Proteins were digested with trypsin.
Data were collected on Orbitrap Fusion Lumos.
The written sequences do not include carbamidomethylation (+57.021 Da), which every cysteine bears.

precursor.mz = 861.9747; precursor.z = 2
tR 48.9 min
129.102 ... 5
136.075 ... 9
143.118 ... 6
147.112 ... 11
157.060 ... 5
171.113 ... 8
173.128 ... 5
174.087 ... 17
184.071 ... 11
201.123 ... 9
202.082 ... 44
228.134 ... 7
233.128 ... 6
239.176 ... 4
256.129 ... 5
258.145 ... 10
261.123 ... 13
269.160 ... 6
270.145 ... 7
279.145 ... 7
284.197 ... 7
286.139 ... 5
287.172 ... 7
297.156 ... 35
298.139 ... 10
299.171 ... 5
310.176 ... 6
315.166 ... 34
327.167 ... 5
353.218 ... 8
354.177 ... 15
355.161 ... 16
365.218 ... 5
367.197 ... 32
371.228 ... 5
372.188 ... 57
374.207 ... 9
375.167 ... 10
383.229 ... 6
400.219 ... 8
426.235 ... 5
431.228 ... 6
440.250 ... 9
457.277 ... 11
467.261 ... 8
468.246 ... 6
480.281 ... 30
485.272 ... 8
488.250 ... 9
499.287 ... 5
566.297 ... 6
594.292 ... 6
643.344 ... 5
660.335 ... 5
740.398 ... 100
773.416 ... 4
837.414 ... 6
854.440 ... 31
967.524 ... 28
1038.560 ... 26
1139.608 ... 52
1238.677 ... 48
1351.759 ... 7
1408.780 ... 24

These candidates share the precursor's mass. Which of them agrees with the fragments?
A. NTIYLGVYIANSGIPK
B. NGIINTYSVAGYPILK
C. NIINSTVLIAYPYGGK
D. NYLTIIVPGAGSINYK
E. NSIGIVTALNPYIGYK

E, i.e. NSIGIVTALNPYIGYK. The number of matched b and y ions is 1 for A, 1 for B, 3 for C, 2 for D and 17 for E.

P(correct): 99%
Peak annotations: y1-H2O 129.102; imm(Y) 136.075; IG-CO internal 143.118; y1 147.112; IG internal 171.113; SI-CO internal 173.128; a2 174.087; b2-H2O 184.071; SI internal 201.123; b2 202.082; LN internal 228.134; PY-CO internal 233.128; SIG internal 258.145; PY internal 261.123; IGI internal 284.197; a3 287.172; b3-H2O 297.156; b3-NH3 298.139; ALN internal 299.171; y2 310.176; b3 315.166; b4-H2O 354.177; b4-NH3 355.161; y3 367.197; SIGI internal 371.228; b4 372.188; PYI internal 374.207; NPY internal 375.167; TALN internal 400.219; PYIG internal 431.228; a5 457.277; b5-H2O 467.261; b5-NH3 468.246; y4 480.281; b5 485.272; LNPY internal 488.250; PYIGY internal 594.292; y5 643.344; y6 740.398; y7-NH3 837.414; y7 854.440; y8 967.524; y9 1038.560; y10 1139.608; y11 1238.677; y12 1351.759; y13 1408.780